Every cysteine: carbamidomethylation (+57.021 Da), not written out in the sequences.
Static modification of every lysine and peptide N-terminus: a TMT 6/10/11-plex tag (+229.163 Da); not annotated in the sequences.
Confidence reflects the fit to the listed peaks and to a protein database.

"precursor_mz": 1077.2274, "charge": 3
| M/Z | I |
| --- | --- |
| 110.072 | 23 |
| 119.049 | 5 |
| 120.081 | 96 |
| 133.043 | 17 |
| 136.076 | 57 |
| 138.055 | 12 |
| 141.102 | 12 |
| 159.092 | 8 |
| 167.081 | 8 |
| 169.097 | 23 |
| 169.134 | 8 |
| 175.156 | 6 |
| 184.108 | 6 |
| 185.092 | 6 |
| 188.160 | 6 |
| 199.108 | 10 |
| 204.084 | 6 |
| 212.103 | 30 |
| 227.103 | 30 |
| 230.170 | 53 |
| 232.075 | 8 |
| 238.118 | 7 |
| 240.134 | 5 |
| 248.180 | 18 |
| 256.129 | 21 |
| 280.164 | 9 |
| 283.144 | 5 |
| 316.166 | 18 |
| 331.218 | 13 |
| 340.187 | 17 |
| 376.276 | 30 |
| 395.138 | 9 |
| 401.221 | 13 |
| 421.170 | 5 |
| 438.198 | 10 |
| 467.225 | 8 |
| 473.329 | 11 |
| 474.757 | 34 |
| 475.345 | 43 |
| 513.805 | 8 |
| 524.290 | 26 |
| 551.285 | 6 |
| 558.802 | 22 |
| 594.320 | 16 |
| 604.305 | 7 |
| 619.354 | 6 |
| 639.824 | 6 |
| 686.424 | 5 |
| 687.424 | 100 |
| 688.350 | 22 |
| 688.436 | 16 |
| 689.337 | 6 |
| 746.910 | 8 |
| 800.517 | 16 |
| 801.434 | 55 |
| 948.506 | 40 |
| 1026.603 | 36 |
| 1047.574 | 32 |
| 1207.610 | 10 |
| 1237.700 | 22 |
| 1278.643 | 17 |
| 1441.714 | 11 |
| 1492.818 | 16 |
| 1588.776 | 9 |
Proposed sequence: TPMEIFVCAYFM(+15.99)PASPNPELPDVK with an M+2 precursor
Probability: 90%
Other candidates: none
Modifications: oxidation on M12 | Calculated monoisotopic mass: 3226.6158 Da | Matched intensity: 75% | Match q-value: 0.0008 | Measured neutral mass: 3228.660 Da (M+2 peak) | Order taken from the database: P2-E4, P13-S15, P16-N17, P18-L20, P21-D22
Fragment ions: 376.276 -> y1; 475.345 -> y2; 687.424 -> y4; 1026.603 -> y7; 513.805 -> y7(2+); 1237.700 -> y9; 619.354 -> y9(2+); 1492.818 -> y12; 746.910 -> y12(2+); 331.218 -> b1; 688.350 -> b4; 801.434 -> b5; 948.506 -> b6; 1047.574 -> b7; 1207.610 -> b8; 1278.643 -> b9; 1441.714 -> b10; 1588.776 -> b11; 141.102 -> PA-28 internal; 167.081 -> SP-18 internal; 169.097 -> PA internal; 184.108 -> PN-28 internal; 185.092 -> SP internal; 199.108 -> PE-28 internal; 212.103 -> PN internal; 227.103 -> PE internal; 232.075 -> CA internal; 238.118 -> PAS-18 internal; 256.129 -> PAS internal; 340.187 -> PEL internal; 395.138 -> CAY internal; 438.198 -> PNPE internal; 467.225 -> PASPN internal; 551.285 -> PNPEL internal; 120.081 -> imm. F; 133.043 -> imm. C(cam); 136.076 -> imm. Y; 230.170 -> cleaved tag

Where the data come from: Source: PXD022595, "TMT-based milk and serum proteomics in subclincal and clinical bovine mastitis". The analysed material came from Bos taurus. Sample details: material: serum. Protein cleavage by trypsin. For these measurements the instrument was Q Exactive.